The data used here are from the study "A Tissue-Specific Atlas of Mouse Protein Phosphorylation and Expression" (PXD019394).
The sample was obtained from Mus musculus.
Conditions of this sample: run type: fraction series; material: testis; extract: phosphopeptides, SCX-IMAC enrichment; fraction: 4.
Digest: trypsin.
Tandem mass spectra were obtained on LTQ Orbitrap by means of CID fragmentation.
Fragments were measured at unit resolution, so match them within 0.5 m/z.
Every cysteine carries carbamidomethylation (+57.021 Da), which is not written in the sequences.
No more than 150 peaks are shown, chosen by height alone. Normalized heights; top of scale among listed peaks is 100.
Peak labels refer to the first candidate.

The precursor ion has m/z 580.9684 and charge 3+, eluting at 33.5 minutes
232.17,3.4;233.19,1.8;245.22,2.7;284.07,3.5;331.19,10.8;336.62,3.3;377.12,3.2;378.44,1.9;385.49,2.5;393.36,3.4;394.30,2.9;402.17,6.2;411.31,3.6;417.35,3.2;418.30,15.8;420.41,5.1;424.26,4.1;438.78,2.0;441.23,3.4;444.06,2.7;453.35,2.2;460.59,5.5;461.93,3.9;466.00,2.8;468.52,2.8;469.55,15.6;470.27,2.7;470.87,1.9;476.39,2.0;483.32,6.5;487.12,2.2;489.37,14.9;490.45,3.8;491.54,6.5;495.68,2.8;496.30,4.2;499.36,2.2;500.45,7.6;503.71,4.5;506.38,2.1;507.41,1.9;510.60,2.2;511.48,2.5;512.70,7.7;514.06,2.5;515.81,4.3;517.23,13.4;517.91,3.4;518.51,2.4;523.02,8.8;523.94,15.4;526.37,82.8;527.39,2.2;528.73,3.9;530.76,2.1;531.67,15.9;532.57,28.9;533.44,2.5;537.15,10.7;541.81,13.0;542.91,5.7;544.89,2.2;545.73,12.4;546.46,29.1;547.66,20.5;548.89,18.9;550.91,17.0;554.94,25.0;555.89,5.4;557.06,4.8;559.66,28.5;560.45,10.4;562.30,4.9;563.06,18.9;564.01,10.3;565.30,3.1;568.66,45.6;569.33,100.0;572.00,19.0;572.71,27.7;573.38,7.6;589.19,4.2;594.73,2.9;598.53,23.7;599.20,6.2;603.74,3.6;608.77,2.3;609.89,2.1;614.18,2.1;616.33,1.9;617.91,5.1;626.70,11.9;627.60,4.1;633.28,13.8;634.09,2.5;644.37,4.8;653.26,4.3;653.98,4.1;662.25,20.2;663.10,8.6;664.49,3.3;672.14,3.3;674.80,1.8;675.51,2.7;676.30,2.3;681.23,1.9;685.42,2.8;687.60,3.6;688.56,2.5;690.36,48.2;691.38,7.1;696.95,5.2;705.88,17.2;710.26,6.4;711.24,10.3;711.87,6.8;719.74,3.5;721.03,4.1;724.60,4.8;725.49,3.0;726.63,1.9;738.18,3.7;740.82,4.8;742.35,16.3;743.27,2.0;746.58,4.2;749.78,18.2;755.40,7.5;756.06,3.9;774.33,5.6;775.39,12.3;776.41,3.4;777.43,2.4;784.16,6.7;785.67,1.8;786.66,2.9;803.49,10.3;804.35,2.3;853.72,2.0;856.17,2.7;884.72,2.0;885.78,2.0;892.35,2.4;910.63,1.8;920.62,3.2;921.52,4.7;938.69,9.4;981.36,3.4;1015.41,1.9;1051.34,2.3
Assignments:
y2 +GR 232.17
y3 +V 331.19
y4 +S 418.30
y5 +A 489.37
y7 +SG 633.28
y8 +G 690.36
y9 +L 803.49
y12++ +TPV 550.91
b6 742.35
b9++ +PVL 526.37
b10++ +G 554.94
b11++ +S 598.53
b12++ +G 626.70
b13++ +A 662.25
b14++ +S 705.88
y12-H2O++ 541.81
y6 or b10-NH3++ 546.46
y5 M+1 490.45
y7 M+1 634.09
y8 M+1 691.38
b6 M+1 743.27
y9 M+1 804.35
First choice: EEREPTPVLGSGASVGR
Match confidence: 0.99
Modifications: none; Theoretical neutral mass: 1739.8802 Da; Share of listed intensity explained: 31%; Backbone bonds with an ion: 10 of 16; Organism: Mus musculus; Observed mass: 1739.883 Da; Termini: one end was not made by the enzyme